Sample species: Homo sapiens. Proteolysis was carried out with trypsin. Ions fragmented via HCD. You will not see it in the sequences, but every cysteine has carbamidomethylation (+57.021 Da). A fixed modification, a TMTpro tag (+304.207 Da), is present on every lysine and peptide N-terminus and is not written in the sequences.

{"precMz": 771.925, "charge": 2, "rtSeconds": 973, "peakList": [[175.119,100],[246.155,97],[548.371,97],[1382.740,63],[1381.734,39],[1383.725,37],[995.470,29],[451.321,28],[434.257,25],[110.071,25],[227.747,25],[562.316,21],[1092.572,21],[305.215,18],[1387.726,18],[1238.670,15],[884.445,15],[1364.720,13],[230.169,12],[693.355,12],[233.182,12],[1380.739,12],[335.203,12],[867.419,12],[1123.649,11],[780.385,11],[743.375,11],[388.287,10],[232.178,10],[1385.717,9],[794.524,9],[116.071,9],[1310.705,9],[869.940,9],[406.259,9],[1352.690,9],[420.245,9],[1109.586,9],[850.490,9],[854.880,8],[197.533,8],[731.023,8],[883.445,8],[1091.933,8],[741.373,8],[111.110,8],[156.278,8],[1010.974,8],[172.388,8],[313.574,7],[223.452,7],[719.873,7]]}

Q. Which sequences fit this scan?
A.
- EQMSSQPK, probability 99%

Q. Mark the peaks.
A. [(305.22, "intact tag"), (406.26, "a1"), (434.26, "b1"), (451.32, "y1"), (548.37, "y2"), (562.32, "b2"), (693.36, "b3"), (780.39, "b4"), (850.49, "y5"), (867.42, "b5"), (995.47, "b6"), (1092.57, "y7-NH3"), (1109.59, "y7")]

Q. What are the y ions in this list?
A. y1, y2, y5 and y7.

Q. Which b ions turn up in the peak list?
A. b1, b2, b3, b4, b5 and b6.

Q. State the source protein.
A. Anamorsin (CIAPIN1, Q6FI81), residues 264 to 271.

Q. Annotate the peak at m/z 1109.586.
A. The signal at m/z 1109.586 corresponds to y7, namely the last 7 residues (QMSSQPK), charge 1+.